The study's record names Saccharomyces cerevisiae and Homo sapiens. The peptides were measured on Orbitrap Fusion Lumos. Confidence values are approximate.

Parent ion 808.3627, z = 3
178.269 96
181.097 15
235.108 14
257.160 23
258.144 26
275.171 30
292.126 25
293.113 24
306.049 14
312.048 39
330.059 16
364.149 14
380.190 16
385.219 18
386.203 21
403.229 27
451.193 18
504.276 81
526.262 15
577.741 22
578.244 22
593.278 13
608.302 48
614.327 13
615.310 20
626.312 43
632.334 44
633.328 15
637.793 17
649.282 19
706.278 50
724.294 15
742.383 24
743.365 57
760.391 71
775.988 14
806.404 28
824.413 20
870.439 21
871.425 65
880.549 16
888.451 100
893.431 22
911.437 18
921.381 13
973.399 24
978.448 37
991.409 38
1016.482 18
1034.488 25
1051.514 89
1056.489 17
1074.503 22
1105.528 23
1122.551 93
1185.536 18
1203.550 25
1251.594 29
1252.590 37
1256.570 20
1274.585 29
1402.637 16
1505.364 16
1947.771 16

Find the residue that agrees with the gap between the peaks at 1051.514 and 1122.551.
For a gap of 71.037, the match is alanine (A), with residue mass 71.037.

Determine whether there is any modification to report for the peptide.
Yes. Present: phosphorylation on S3.

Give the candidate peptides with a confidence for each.
- EAS[Phospho]KLDPTSYEAYQQQTQQK	confident

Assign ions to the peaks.
235.108: AY internal, 257.160: y2-H2O, 258.144: y2-NH3, 275.171: y2, 292.126: YQ internal, 293.113: YE internal, 364.149: YEA internal, 385.219: y3-H2O, 386.203: y3-NH3, 403.229: y3, 504.276: y4, 526.262: y8++, 577.741: b10-H2O++, 578.244: PTSYE internal, 614.327: y5-H2O, 615.310: y5-NH3, 632.334: y5, 633.328: y5 isotope, 637.793: b12-H3PO4++, 649.282: PTSYEA internal, 706.278: b6-H2O, 724.294: b6, 742.383: y6-H2O, 743.365: y6-NH3, 760.391: y6, 824.413: b8-H3PO4, 870.439: y7-H2O, 871.425: y7-NH3, 888.451: y7, 911.437: b9-H3PO4, 991.409: b9-H2O, 1034.488: y8-NH3, 1051.514: y8, 1074.503: b10-H3PO4, 1105.528: y9-NH3, 1122.551: y9, 1203.550: b11-H3PO4, 1251.594: y10, 1252.590: y10 isotope, 1274.585: b12-H3PO4